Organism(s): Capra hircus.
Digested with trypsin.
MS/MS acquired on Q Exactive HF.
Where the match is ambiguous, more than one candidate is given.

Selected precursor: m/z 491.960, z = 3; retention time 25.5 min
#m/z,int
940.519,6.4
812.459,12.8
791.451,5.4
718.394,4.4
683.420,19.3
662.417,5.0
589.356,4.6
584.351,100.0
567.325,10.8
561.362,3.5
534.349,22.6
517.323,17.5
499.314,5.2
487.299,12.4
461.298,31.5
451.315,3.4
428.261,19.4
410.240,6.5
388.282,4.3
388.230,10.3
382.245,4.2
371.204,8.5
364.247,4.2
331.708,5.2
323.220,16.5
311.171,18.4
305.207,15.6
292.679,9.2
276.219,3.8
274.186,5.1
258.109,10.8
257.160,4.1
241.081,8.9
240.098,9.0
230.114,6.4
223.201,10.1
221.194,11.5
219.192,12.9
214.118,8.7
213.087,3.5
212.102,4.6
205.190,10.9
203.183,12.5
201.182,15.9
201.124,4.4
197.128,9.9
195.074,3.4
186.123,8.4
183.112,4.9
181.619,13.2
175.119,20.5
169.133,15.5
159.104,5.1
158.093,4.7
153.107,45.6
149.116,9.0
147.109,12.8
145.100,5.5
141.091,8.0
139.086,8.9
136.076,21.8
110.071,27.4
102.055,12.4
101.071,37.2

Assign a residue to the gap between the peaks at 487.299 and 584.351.
The residue matching the gap of 97.052 is proline (P), residue mass 97.053.

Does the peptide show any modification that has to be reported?
Yes; an iTRAQ 8-plex tag on K2.

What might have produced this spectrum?
TK[iTRAQ8plex]QEVPVNVR (confident, 99%)

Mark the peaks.
101.071: imm Q; 102.055: imm E; 158.093: y1-NH3; 175.119: y1; 257.160: y2-NH3; 274.186: y2; 292.679: y5 2+; 311.171: internal PVN; 331.708: b3 2+; 371.204: y3-NH3; 388.230: y3; 410.240: internal VPVN; 487.299: y4; 517.323: b2-NH3; 534.349: b2; 567.325: y5-NH3; 584.351: y5; 662.417: b3; 683.420: y6; 791.451: b4; 812.459: y7; 940.519: y8

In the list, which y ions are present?
y1, y2, y3, y4, y5, y6, y7 and y8.